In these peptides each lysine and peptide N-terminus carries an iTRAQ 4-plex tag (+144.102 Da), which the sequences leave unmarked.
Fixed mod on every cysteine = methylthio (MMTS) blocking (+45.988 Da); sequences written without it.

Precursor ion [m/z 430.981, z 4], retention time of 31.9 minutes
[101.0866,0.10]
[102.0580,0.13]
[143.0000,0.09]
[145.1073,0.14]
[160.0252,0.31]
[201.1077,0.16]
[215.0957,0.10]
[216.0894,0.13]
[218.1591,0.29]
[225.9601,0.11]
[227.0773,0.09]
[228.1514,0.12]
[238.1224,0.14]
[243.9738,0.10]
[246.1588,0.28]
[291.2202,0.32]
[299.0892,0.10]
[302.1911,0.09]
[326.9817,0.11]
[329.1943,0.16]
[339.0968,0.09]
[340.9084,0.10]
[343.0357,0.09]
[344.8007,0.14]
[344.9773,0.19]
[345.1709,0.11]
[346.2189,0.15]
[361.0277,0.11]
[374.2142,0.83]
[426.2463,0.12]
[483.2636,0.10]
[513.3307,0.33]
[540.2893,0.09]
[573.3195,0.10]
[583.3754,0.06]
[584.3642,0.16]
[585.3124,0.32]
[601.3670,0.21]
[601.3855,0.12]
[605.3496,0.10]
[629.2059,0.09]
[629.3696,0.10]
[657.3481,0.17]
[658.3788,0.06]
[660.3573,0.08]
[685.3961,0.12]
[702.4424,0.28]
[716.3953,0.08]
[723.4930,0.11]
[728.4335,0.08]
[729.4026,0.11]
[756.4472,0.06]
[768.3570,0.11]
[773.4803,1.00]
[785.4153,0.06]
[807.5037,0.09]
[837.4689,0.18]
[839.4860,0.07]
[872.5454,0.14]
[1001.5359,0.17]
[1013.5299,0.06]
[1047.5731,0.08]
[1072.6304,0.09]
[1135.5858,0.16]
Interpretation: TQPNAEVATAM[Oxidation]RK (confidence 90%)
Chemical formula: C66[13C]6H125N21[15N]2O23S | Intensity explained: 40% | From protein: Phosphate-binding protein PstS (pstS, A0A2W1JZK2) | Organism: Acidithiobacillus ferrooxidans | Precursor neutral mass: 1719.895 Da
Peaks accounted for:
- 291.2202: y1 +K
- 837.4689: y6
- 246.1588: b1 +T
- 374.2142: b2 +Q
- 585.3124: b4 +PN
- 702.4424: y5-CH4SO
- 773.4803: y6-CH4SO
- 872.5454: y7-CH4SO
- 1047.5731: y8-H2O
- 1072.6304: y9-CH4SO
- 768.3570: b6-NH3
- 218.1591: a1
- 346.2189: a2

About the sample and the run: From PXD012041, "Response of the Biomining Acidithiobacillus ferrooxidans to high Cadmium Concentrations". organism=Acidithiobacillus ferrooxidans ATCC 53993. Experimental condition: strain: ATCC 53993; material: cells; itraq mix: control (114), adapted to 100 mM CdSO4 (115), 60 min shock in 75 mM CdSO4 (116). Digestion protease: trypsin. Instrument for these spectra: TripleTOF 5600.